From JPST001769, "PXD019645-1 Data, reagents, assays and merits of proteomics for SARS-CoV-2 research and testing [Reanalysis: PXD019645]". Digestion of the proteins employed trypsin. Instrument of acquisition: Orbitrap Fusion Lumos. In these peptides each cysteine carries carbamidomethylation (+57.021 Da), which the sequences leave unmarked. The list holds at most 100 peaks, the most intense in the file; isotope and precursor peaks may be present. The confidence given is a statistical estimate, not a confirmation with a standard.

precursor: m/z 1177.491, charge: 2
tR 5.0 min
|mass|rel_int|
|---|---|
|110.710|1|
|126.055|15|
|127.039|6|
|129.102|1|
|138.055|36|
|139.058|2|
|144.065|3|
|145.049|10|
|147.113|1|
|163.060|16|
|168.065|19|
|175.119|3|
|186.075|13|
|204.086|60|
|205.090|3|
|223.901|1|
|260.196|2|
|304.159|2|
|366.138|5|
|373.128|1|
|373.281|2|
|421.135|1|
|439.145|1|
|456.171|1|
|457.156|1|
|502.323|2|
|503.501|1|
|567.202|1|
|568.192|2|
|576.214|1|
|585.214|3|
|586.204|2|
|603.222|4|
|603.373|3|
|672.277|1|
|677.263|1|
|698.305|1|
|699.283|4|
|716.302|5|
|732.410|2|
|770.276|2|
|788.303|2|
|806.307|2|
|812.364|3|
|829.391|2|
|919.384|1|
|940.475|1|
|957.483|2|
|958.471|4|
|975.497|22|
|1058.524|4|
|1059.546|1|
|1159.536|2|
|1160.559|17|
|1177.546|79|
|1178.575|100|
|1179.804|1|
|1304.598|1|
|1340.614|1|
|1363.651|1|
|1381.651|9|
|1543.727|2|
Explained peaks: y1 = 147.113, y2 = 260.196, y3 = 373.281, y4 = 502.323, y5 = 603.373, y6 = 732.410, b3 = 373.128, b5 = 603.222, b6 = 716.302, b7 = 829.391, y1-H2O = 129.102, b4-H2O = 456.171, b4-NH3 = 457.156, b5-H2O = 585.214, b5-NH3 = 586.204, b6-H2O = 698.305, b6-NH3 = 699.283, b7-NH3 = 812.364, ox HexNAc fragment = 138.055, ox HexNAc fragment = 144.065, ox HexNAc-2H2O = 168.065, ox HexNAc-H2O = 186.075, ox HexNAc = 204.086, ox HexHexNAc = 366.138, Y0 = 975.497, Y2 = 1381.651, Y3 = 1543.727, ox HexNAc fragment isotope = 139.058, ox HexNAc isotope = 205.090
Call: EN[Glycan:HexNAc2Hex6]ETEIIK
Certainty: 90%
Modified residues: an N-glycan of composition HexNAc2Hex6 on N2; Elemental formula: C93H156N12O57; Share of listed intensity explained: 43%; Backbone bonds with an ion: 6 of 7; Order not shown by the fragments: E1-N2